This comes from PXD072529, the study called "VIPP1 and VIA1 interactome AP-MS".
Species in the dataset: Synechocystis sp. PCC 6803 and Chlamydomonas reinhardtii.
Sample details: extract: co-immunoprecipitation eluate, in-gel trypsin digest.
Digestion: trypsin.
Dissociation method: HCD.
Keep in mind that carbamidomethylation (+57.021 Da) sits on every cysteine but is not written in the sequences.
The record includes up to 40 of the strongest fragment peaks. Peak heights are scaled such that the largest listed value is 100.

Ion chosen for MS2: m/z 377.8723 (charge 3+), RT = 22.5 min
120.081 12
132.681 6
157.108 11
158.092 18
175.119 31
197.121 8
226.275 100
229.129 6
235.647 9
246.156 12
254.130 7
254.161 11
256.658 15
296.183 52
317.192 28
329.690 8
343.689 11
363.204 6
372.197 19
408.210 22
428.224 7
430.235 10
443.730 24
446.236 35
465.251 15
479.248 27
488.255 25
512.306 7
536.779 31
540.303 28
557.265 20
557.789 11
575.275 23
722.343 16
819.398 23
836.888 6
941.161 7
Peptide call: RRPFEEAAR (99%)
PTMs: none
Formula: C48H78N18O14
Calculated monoisotopic mass: 1130.5945 Da
Precursor error: +0.5 ppm
Intensity explained: 66%
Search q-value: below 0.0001
Protein match: Suppressor of forked domain-containing protein (CHLRE_16g670300v5, A0A2K3CUA0)
Location: 349-357
Precursor neutral mass: 1130.595 Da
Order not shown by the fragments: none
Annotated peaks:
120.081 12 F immonium
132.681 6 unknown
157.108 11 b2^2
158.092 18 y1-17
175.119 31 y1
197.121 8 b3-17^2
226.275 100 unknown
229.129 6 y2-17
235.647 9 unknown
246.156 12 y2
254.130 7 unknown
254.161 11 internal RP
256.658 15 unknown
296.183 52 b2-17
317.192 28 y3
329.690 8 unknown
343.689 11 b5^2
363.204 6 unknown
372.197 19 precursor-17^3
408.210 22 b6^2
428.224 7 y4-18
430.235 10 unknown
443.730 24 b7^2
446.236 35 y4
465.251 15 unknown
479.248 27 b8^2
488.255 25 y8^2
512.306 7 unknown
536.779 31 unknown
540.303 28 b4-17
557.265 20 y5-18
557.789 11 unknown
575.275 23 y5
722.343 16 y6
819.398 23 y7
836.888 6 unknown
941.161 7 unknown